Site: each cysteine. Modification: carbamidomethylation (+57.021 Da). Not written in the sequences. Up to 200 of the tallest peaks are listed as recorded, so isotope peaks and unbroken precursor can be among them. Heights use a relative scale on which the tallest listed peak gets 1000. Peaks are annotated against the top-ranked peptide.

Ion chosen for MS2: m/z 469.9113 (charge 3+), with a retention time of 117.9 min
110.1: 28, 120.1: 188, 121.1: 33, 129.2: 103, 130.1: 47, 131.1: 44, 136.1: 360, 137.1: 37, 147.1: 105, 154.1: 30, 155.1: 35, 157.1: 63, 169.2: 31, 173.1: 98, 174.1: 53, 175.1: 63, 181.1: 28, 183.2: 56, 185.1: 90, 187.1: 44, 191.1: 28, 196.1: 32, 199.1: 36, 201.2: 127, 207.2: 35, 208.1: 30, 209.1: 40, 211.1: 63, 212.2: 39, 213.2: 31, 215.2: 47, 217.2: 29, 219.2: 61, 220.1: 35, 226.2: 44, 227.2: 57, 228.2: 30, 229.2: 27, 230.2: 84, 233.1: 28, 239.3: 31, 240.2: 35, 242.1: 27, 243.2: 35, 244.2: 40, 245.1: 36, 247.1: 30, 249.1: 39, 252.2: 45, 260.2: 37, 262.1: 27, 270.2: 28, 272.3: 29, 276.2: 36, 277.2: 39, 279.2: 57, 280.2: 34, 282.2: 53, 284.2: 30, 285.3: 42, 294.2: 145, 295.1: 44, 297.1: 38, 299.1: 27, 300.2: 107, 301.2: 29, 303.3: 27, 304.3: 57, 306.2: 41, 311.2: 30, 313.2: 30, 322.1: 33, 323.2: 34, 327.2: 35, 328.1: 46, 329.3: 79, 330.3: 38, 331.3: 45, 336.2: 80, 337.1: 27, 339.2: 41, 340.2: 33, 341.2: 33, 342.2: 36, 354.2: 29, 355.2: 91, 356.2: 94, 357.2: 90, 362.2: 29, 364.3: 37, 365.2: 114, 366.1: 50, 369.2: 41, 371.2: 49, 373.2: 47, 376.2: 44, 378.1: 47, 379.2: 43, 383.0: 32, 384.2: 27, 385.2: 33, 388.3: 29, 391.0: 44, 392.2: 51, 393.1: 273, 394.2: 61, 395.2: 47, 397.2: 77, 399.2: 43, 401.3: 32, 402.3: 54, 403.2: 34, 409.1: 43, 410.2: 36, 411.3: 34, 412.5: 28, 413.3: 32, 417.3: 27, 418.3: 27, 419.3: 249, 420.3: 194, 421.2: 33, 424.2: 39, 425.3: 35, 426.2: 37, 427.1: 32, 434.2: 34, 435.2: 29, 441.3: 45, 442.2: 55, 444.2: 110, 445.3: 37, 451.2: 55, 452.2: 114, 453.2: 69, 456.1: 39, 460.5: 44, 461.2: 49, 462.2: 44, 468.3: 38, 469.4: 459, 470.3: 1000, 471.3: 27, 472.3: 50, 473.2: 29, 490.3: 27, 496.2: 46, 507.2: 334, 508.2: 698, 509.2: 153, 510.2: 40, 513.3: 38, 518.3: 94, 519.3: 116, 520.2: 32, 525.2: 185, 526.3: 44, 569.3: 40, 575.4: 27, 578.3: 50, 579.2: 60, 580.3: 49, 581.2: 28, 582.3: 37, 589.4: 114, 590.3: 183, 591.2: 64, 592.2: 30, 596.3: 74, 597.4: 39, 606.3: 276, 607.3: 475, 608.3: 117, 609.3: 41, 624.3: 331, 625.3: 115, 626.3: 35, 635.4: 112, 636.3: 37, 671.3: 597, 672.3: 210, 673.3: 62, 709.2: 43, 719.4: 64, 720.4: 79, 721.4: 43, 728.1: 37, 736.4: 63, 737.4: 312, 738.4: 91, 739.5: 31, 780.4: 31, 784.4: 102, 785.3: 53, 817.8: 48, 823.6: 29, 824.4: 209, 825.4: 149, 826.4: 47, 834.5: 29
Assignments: 508.2 -> y4; 671.3 -> y5; 136.1 -> imm Y; 507.2 -> b5-H2O; 624.3 -> b6; 737.4 -> b7; 606.3 -> b6-H2O; 672.3 -> y5 iso1; 525.2 -> b5; 509.2 -> y4 iso1; 294.2 -> y2; 625.3 -> b6 iso1; 147.1 -> y1; 784.4 -> y6; 738.4 -> b7 iso1; 336.2 -> y5++; 719.4 -> b7-H2O; 279.2 -> b3-H2O; 785.3 -> y6 iso1; 526.3 -> b5 iso1; 297.1 -> b3
ID: QPALDVLYDVM(ox)K
Chance of being right: 99%
Also possible: none close
Molecular formula: C63H102N14O20S; Monoisotopic mass: 1406.7116 Da; Share of listed intensity explained: 28%; Source protein: Eukaryotic translation initiation factor 3 subunit A (Eif3a, P23116); Organism: Mus musculus; Observed mass: 1406.712 Da

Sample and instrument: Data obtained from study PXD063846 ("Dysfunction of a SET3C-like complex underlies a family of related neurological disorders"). Species: Mus musculus. The sample was digested using trypsin. Fragmentation was carried out by HCD. Fragment tolerance: 0.5 m/z.